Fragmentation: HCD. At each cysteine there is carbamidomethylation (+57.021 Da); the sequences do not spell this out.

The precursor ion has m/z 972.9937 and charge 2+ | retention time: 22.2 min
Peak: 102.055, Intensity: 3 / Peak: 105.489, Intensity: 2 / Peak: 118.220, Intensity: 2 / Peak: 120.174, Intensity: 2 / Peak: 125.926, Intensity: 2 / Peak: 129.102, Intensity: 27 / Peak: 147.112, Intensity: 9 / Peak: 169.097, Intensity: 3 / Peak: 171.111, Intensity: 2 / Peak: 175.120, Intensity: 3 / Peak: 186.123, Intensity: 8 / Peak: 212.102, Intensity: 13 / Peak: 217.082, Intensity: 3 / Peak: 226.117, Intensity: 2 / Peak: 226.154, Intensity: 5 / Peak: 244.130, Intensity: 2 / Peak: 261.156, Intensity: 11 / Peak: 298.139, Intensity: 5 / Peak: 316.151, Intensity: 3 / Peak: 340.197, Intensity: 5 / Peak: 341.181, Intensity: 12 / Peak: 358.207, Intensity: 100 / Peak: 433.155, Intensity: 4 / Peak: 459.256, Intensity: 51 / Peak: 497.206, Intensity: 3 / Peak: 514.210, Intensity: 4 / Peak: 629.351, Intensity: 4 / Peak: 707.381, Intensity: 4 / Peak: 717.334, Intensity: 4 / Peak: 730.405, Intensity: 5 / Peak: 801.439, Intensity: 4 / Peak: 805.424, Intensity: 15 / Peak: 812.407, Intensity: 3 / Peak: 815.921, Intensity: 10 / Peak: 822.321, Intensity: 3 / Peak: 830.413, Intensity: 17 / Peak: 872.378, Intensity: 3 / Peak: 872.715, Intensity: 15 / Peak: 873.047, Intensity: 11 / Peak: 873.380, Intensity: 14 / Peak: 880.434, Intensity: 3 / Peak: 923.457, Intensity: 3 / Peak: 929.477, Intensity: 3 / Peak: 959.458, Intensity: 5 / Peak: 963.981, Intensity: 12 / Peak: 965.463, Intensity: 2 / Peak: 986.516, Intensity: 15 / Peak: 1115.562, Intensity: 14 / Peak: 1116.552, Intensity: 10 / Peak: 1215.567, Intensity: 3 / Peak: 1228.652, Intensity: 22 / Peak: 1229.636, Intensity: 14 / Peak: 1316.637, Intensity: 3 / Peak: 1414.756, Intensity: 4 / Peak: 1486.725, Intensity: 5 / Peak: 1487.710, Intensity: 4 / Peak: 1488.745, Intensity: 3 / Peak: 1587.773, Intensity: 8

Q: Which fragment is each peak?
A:
y1 147.112
y2 261.156
y3 358.207
y4 459.256
y6 629.351
y7 730.405
y8 801.439
y10 986.516
y11 1115.562
y12 1228.652
y14(2+) 707.381
y18(2+) 923.457
b3 316.151
b7 717.334
b8 830.413
b9 959.458
b12 1215.567
b13 1316.637
b15 1486.725
b16 1587.773
y1-H2O 129.102
y2-NH3 244.130
y3-H2O 340.197
y3-NH3 341.181
b2-H2O 169.097
b3-H2O 298.139
b5-H2O 514.210
b8-H2O 812.407
p-H2O(2+) 963.981
AV internal 171.111
GK internal 186.123
PN internal 212.102
SE internal 217.082
SESE internal 433.155
imm E 102.055

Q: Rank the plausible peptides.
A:
1. VSESEGKLEGQATAVTPNK 0.99

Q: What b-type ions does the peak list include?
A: b3, b7, b8, b9, b12, b13, b15 and b16.

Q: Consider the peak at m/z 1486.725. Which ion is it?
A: Ion: b15. m/z: 1486.725. Corresponds to the first 15 residues (VSESEGKLEGQATAV), charge 1+.

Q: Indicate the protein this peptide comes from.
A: Oxysterol-binding protein-related protein 11 (OSBPL11, Q9BXB4), residues 12 to 30.